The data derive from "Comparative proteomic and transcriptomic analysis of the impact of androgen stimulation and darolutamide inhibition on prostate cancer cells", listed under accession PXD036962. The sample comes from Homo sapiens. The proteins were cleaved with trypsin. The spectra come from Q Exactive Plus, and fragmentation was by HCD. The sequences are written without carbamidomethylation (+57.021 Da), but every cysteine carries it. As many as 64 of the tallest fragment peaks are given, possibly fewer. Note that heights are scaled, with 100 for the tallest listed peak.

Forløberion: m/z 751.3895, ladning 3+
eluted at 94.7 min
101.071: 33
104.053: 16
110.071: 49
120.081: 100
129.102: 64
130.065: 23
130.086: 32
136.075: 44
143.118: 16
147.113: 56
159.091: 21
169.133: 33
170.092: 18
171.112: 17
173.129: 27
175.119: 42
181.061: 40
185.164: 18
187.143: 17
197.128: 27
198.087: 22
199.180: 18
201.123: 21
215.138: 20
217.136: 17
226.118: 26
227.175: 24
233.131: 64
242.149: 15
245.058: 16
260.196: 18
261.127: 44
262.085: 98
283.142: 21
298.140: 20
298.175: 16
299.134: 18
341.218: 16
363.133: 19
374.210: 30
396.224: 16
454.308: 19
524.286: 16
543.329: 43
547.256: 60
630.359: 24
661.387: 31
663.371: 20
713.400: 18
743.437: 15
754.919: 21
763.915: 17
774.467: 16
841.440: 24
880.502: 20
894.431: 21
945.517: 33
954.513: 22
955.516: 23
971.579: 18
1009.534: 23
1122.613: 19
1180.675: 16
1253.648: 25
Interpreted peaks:
ion	m/z
y1 +K	147.113
y2 +I	260.196
y4 +PW	543.329
y5 +S	630.359
y6 +L	743.437
y7 +H	880.502
y8 +E	1009.534
y9 +I	1122.613
y16^2+	945.517
b2 +NM(ox)	262.085
b3 +T	363.133
y1-H2O	129.102
y1-NH3	130.086
b2-CH4SO	198.087
b2-NH3	245.058
b3-CH4SO	299.134
PQG internal	283.142
LSP internal	298.175
PQGL internal	396.224
imm(Q)	101.071
imm(M)	104.053
imm(H)	110.071
imm(W)	159.091
Interpretation: NM(ox)TPQGLQIMIEHLSPWIK - 99%
Chemical formula: C101H162N26O28S2
Monoisotopic mass: 2251.1493 Da
Bond coverage: 10 of 18
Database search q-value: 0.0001
Protein match: Maestro heat-like repeat-containing protein family member 1 (MROH1, Q8NDA8)
Observed mass: 2251.147 Da